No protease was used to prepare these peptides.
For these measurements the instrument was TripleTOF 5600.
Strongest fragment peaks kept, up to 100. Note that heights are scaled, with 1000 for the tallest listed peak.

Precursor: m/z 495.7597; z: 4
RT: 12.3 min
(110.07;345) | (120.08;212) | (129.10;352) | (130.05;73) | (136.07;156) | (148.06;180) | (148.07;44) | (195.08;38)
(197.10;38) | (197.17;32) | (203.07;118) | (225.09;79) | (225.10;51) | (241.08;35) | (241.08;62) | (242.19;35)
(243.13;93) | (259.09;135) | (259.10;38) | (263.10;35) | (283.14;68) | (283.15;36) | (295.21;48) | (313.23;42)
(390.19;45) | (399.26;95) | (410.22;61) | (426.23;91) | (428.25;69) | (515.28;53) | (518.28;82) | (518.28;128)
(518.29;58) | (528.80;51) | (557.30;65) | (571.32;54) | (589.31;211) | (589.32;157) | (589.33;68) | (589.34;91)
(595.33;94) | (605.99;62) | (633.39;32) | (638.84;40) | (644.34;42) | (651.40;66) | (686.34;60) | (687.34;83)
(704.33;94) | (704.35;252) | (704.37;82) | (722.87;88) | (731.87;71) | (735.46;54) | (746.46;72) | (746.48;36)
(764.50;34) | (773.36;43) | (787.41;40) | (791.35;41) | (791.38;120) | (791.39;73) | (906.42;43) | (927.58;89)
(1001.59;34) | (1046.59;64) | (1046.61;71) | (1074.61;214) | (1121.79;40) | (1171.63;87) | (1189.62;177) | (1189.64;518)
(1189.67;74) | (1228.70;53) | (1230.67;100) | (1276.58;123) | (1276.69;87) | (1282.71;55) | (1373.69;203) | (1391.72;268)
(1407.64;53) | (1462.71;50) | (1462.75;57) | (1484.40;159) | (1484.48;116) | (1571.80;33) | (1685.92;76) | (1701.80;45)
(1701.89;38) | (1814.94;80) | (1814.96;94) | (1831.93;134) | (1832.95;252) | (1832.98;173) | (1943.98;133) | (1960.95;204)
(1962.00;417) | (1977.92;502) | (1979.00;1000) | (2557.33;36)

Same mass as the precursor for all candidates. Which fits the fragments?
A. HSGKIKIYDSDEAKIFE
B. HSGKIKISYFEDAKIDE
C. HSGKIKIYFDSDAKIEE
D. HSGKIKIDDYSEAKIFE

Best fit: C

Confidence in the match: 99%
Fragment matches: 1189.64 -> b10; 110.07 -> H immonium; 1391.72 -> b12; 1832.95 -> b16; 704.35 -> y6; 1074.61 -> b9; 120.08 -> F immonium; 1373.69 -> b12-H2O; 148.06 -> y1; 589.32 -> y5; 136.07 -> Y immonium; 259.09 -> y2-H2O; 518.28 -> y4; 791.38 -> y7; 203.07 -> int DS; 595.33 -> b10++; 243.13 -> int IE; 426.23 -> b11+++; 927.58 -> b8; 722.87 -> b13-H2O++; 1276.69 -> b11; 1171.63 -> b10-H2O; 687.34 -> y6-NH3; 1814.94 -> b16-H2O; 1685.92 -> b15-H2O; 130.05 -> y1-H2O; 746.46 -> b7-H2O; 1046.61 -> a9; 731.87 -> b13++; 428.25 -> int DAKI; 651.40 -> b6; 410.22 -> b4; 686.34 -> y6-H2O; 1462.75 -> b13; 571.32 -> y5-H2O; 528.80 -> b9-H2O++; 225.10 -> b2; 390.19 -> y3; 906.42 -> y8; 773.36 -> y7-H2O; 313.23 -> int AKI; 638.84 -> b11++; 787.41 -> b14-NH3++; 197.10 -> a2; 263.10 -> int FD; 242.19 -> int KI; 764.50 -> b7; 633.39 -> b6-H2O